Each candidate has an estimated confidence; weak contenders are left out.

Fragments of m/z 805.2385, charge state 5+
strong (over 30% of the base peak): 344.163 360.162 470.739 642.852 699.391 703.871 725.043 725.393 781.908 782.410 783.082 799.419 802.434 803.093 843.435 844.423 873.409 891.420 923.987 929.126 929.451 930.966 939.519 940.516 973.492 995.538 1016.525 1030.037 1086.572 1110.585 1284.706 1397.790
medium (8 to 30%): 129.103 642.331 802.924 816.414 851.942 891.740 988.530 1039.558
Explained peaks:
843.435: b8+
782.410: y14++ iso1
781.908: y14++
1016.525: y20++
470.739: b9++
923.987: y17++
939.519: b18++
703.871: y12++
783.082: b24+++
1110.585: b11+
129.103: y1-H2O+
1039.558: b10+
Possible identities:
1. KVNGESLDPVALVEKLNALGGANGIGVVDM[+15.9949]VENRLVGMK, probability 60%
2. KVNGESLDPVALVEKLNALGGANGIGVVDMVENRLVGM[+15.9949]K, probability 25%
The site of the modification is ambiguous.

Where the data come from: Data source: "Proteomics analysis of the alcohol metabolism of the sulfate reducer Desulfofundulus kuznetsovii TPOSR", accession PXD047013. Sample origin: Desulfofundulus sp. TPOSR. The sample: strain: TPOSR (DSM 110707); genome: GCF_011393055.1; material: cells; treatment: lactate (20 mM) as electron donor; time: mid-exponential phase. Digestion was done with trypsin. The instrument was Orbitrap Exploris 480, and the fragmentation method was HCD.